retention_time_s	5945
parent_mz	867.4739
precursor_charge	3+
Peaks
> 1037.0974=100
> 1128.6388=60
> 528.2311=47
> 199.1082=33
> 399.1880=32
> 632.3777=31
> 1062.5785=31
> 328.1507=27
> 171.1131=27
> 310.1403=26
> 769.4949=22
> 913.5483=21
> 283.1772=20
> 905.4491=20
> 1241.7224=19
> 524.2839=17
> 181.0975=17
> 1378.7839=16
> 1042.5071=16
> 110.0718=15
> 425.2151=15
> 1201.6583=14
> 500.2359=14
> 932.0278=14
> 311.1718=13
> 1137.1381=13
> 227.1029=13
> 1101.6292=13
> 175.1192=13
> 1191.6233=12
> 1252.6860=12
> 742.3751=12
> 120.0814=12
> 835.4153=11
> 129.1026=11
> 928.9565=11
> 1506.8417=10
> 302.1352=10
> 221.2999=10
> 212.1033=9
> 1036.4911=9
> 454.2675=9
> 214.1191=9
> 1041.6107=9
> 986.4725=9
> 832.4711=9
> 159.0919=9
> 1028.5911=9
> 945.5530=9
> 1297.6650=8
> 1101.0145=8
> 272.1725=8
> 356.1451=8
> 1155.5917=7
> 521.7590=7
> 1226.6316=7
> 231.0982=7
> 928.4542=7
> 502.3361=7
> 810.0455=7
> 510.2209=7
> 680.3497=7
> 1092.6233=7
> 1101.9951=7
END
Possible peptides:
1. PTEAEPLTAAIQHISQGSPGILTLR (secure)
PTMs: none
Formula: C114H190N32O37
Monoisotopic mass: 2599.3970 Da
Mass error: +1.1 ppm
Backbone bonds with an ion: 14 of 24
Source protein: Ubiquitin-like modifier-activating enzyme 7 (UBA7, P41226)
Protein's organism: Homo sapiens
Peak assignments: y1 at 175.1192, y4 at 502.3361, y7 at 769.4949, y9 at 913.5483, y10 at 1041.6107, y11 at 1128.6388, y12 at 1241.7224, y13 at 1378.7839, y14 at 1506.8417, y18^2+ at 932.0278, y20^2+ at 1037.0974, y22^2+ at 1137.1381, y23^2+ at 1201.6583, b2 at 199.1082, b3 at 328.1507, b4 at 399.1880, b5 at 528.2311, b13^2+ at 680.3497, y20-NH3^2+ at 1028.5911, b2-H2O at 181.0975, b3-H2O at 310.1403, b5-H2O at 510.2209, a2 at 171.1131, a5 at 500.2359, internal EP at 227.1029, internal TE at 231.0982, internal TEA at 302.1352, internal PLTAA at 454.2675, imm H at 110.0718

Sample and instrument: The sample comes from Homo sapiens. The sample: material: bladder tissue; method: LC-MS/MS, Q Exactive HF. Fragmentation: HCD.